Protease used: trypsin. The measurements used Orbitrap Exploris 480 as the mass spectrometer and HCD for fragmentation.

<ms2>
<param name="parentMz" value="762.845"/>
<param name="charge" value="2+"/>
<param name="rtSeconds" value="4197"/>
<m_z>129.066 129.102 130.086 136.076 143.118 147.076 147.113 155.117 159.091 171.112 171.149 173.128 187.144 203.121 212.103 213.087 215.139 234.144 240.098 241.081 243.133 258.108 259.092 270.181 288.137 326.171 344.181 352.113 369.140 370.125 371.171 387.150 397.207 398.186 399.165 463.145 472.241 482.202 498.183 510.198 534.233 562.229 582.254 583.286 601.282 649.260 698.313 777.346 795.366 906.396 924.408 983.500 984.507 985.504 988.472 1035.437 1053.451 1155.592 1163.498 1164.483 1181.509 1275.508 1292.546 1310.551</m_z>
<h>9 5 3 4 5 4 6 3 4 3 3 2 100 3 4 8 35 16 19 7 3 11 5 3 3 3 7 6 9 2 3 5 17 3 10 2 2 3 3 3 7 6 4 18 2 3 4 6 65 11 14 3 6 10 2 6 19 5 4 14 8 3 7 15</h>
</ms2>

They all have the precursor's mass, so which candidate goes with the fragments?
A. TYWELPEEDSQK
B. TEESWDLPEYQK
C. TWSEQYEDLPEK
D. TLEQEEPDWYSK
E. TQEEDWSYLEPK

The answer is D, TLEQEEPDWYSK. Matched b and y ions per candidate: 2 for A, 2 for B, 2 for C, 15 for D and 1 for E.

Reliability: 99%
Identified fragments:
129.102	y1-H2O
130.086	y1-NH3
136.076	imm. Y
147.113	y1
159.091	imm. W
187.144	a2
213.087	internal-PD
215.139	b2
234.144	y2
240.098	internal-EQ-H2O
241.081	internal-EE-H2O
243.133	internal-LE
258.108	internal-EQ
259.092	internal-EE
326.171	b3-H2O
344.181	b3
369.140	internal-EQE-H2O
387.150	internal-EQE
397.207	y3
398.186	y6++
399.165	internal-PDW
472.241	b4
562.229	internal-PDWY
582.254	y9-H2O++
583.286	y4
601.282	b5
649.260	internal-PDWYS
698.313	y5
795.366	y6
906.396	y7-H2O
924.408	y7
1035.437	y8-H2O
1053.451	y8
1163.498	y9-H2O
1164.483	y9-NH3
1181.509	y9
1292.546	y10-H2O
1310.551	y10